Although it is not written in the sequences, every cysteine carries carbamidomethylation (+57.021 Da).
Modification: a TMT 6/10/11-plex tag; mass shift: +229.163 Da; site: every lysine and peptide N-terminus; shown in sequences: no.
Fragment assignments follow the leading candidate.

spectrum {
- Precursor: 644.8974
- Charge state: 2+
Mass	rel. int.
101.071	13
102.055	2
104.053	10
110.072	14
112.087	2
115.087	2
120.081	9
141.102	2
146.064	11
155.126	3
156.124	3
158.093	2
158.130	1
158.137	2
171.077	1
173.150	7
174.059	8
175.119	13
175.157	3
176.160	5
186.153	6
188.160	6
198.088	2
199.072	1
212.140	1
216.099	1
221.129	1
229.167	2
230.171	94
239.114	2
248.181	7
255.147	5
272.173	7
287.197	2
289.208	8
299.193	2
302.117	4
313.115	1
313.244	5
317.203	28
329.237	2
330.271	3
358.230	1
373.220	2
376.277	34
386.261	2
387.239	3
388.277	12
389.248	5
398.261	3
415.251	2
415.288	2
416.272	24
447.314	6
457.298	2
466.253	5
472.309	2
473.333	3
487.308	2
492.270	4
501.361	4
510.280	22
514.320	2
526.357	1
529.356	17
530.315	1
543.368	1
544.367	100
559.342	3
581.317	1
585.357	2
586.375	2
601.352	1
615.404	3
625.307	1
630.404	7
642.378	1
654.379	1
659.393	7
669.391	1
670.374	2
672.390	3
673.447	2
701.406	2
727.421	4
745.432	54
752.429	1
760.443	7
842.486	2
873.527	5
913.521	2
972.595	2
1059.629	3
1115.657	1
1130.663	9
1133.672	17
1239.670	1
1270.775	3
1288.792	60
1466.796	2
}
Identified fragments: intact tag at 230.171, a1 at 289.208, b1 at 317.203, y1 at 376.277, a2 at 388.277, b2-H2O at 398.261, b2 at 416.272, y2 at 447.314, a3 at 501.361, y3-H2O at 526.357, b3 at 529.356, y3 at 544.367, b4 at 630.404, y4 at 659.393, b5-H2O at 727.421, b5 at 745.432, y5 at 760.443, b6 at 842.486, y6 at 873.527, b7 at 913.521, y7 at 972.595, parent at 1288.792
Best match: SVLTDPAK
Confidence in the match: near certain, 99%
PTMs: only the fixed ones
Elemental formula: C52[13C]8H103N11[15N]2O17
Theoretical neutral mass: 1287.7804 Da
Explained intensity: 61%
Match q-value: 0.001
Protein's organism: Homo sapiens
Precursor neutral mass: 1287.780 Da
Residues whose order the peaks leave open: none

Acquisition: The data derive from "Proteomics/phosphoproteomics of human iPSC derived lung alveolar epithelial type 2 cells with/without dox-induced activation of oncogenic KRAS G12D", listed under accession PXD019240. organism=Homo sapiens. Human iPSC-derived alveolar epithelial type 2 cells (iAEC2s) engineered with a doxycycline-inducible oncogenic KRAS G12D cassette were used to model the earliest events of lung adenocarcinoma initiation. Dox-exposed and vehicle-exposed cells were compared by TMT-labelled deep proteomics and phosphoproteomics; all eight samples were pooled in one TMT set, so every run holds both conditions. Sample conditions: strain: iPSC line with NKX2-1 GFP and SFTPC tdTomato reporters; material: iPSC-derived alveolar epithelial type 2 cells; genotype: doxycycline-inducible KRAS G12D in AAVS1; extract: whole proteome; tmt mix: doxycycline vs vehicle. Enzyme: trypsin. MS used: Q Exactive HF-X. Peaks come from MaxQuant's processed lists, in which most multiply charged fragments are given as 1+.